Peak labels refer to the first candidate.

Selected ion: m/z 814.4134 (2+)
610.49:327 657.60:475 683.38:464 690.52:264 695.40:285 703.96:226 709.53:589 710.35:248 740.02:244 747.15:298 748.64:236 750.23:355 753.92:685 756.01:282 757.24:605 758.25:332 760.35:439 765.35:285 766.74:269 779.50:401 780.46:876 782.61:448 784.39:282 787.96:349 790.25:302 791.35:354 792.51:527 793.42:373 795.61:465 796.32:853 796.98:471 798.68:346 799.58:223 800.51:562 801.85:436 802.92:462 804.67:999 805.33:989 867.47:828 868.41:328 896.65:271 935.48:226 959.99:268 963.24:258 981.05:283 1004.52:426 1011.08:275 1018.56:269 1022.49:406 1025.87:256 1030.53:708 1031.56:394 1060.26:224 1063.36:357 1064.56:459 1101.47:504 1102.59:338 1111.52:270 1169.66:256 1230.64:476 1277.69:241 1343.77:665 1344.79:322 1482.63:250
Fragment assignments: 748.64 y14-H2O²⁺ | 780.46 y7 | 805.33 precursor-H2O²⁺ | 867.47 y8 | 868.41 y8 M+1 | 1018.56 b10 | 1030.53 y9 | 1031.56 y9 M+1 | 1101.47 y10 | 1102.59 y10 M+1 | 1230.64 y11 | 1277.69 b12 | 1343.77 y12 | 1344.79 y12 M+1
Candidates, best first:
1. NGILEAYSGIMQGFK, probability 99%
Molecular formula: C73H114N18O22S; Error: +2.9 ppm; Bonds covered: 8 of 14; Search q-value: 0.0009; Protein match: Importin N-terminal domain-containing protein (KP509_33G016000, A0A8T2QNN1); Protein positions: 768-782; Protein's organism: Ceratopteris richardii; Precursor neutral mass: 1626.812 Da

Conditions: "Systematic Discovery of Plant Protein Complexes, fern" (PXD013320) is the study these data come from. Organism(s): Ceratopteris richardii. Sample conditions: run type: fraction series; material: frond extract; extract: native extract, size exclusion chromatography. The proteins underwent trypsin digestion. What were the spectra measured on? Orbitrap Fusion. Expect fragment mass errors of up to 0.5 m/z.